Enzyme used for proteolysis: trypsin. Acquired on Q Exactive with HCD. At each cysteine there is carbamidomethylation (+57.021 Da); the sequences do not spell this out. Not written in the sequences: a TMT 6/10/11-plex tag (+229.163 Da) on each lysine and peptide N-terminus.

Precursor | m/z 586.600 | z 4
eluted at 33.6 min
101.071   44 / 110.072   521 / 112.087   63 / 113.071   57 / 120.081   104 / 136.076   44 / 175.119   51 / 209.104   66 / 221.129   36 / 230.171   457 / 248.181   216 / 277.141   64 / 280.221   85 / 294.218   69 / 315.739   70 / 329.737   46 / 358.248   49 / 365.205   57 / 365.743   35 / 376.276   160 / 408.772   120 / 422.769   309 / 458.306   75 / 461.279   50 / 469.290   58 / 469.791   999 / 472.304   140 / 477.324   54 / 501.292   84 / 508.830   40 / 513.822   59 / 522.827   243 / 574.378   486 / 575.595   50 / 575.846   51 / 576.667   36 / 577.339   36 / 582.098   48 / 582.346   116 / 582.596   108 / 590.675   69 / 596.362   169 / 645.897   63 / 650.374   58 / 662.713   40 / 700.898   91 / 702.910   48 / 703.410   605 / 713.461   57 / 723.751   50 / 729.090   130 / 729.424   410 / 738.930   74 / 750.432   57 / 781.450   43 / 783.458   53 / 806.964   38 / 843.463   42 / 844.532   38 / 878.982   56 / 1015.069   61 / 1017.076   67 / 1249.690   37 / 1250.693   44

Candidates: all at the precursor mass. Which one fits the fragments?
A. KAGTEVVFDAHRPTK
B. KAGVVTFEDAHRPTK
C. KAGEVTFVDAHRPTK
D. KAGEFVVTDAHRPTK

The answer is C, KAGEVTFVDAHRPTK.

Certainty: high, 99%
Peak assignments: 110.07 H immonium, 112.09 R-NH3 immonium, 120.08 F immonium, 209.10 int. AH, 230.17 intact tag, 294.22 b1++, 329.74 b2++, 358.25 b3++, 365.21 int. AHR, 365.74 y4++, 376.28 y1, 422.77 b4++, 461.28 y6-NH3++, 469.79 y6++, 472.30 b5++, 477.32 y2, 513.82 b6-H2O++, 522.83 b6++, 574.38 y3, 582.10 precursor-H2O++++, 582.35 precursor-NH3++++, 582.60 precursor-NH3++++ M+1, 590.68 b12+++, 596.36 b7++, 645.90 b8++, 650.37 y9++, 700.90 y10++, 703.41 b9++, 738.93 b10++, 750.43 y11++, 843.46 y13++, 844.53 b4, 878.98 y14++